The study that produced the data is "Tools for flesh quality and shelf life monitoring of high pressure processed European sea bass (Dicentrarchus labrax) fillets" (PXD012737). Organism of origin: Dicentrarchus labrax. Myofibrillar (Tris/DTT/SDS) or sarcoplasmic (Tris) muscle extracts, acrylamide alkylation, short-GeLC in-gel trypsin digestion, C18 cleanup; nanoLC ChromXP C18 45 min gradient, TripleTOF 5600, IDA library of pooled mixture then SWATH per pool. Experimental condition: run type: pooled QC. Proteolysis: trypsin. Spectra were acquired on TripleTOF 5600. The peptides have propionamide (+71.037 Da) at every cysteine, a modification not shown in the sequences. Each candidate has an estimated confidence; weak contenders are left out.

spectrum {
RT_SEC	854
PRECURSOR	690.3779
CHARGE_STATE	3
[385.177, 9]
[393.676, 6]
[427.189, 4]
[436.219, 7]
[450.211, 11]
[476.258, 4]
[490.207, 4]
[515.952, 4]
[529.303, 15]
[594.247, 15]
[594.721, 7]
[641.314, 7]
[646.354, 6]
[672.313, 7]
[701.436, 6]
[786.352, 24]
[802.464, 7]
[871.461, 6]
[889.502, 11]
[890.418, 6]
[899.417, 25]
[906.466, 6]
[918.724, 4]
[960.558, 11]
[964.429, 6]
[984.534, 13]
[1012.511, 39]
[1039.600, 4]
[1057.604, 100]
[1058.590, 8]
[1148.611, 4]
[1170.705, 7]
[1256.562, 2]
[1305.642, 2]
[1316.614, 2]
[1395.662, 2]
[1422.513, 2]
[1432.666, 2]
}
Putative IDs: {"DGRGASQNIIPASTGAAKAVGK": "very likely, 90%"}
Modified residues: none; Monoisotopic mass: 2068.1025 Da; Precursor mass error: +4.5 ppm; Explained intensity: 65%; Bond coverage: 8 of 21; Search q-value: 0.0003; Precursor neutral mass: 2068.112 Da; Order not fixed by the main ion series: D1-Q7, G15-K22
What each peak is: y12 (1057.60); b10 (1012.51); b9 (899.42); b8 (786.35); y12^2+ (529.30); y10 (889.50); y11 (960.56); b7 (672.31); y9 (802.46); y13 (1170.71); b8^2+ (393.68); y8 (701.44); y12-18 (1039.60)